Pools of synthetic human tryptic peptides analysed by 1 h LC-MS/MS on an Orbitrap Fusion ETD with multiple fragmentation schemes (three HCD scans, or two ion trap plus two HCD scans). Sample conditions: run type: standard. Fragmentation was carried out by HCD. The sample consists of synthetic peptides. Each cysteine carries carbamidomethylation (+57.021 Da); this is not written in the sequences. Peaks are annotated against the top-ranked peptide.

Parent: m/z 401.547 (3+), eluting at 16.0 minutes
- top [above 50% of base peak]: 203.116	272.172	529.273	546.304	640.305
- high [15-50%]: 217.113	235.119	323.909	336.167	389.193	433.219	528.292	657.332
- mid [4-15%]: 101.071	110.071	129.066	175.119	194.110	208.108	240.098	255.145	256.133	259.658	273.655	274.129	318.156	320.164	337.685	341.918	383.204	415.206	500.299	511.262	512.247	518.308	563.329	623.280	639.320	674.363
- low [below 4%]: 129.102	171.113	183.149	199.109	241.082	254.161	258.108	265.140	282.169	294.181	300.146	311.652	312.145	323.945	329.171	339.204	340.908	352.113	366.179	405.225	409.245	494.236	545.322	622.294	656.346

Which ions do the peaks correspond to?
175.119 y1 | 272.172 y2 | 529.273 y4 | 265.140 y4^2 | 657.332 y5 | 329.171 y5^2 | 235.119 b2 | 336.167 b3 | 433.219 b4 | 217.113 b4^2 | 546.304 b5 | 273.655 b5^2 | 674.363 b6 | 337.685 b6^2 | 254.161 y2-H2O | 255.145 y2-NH3 | 383.204 y3-H2O | 511.262 y4-H2O | 512.247 y4-NH3 | 256.133 y4-H2O^2 | 639.320 y5-H2O | 640.305 y5-NH3 | 320.164 y5-H2O^2 | 318.156 b3-H2O | 415.206 b4-H2O | 208.108 b4-H2O^2 | 528.292 b5-H2O | 656.346 b6-H2O | 405.225 a4 | 518.308 a5 | 171.113 internal PT-CO | 199.109 internal PT | 240.098 internal QE-H2O | 258.108 internal QE | 339.204 internal PLQ | 409.245 internal PTPL | 101.071 immonium Q | 110.071 immonium H

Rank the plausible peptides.
HPTPLQQEPR
P(correct): 99%
Other candidates: none close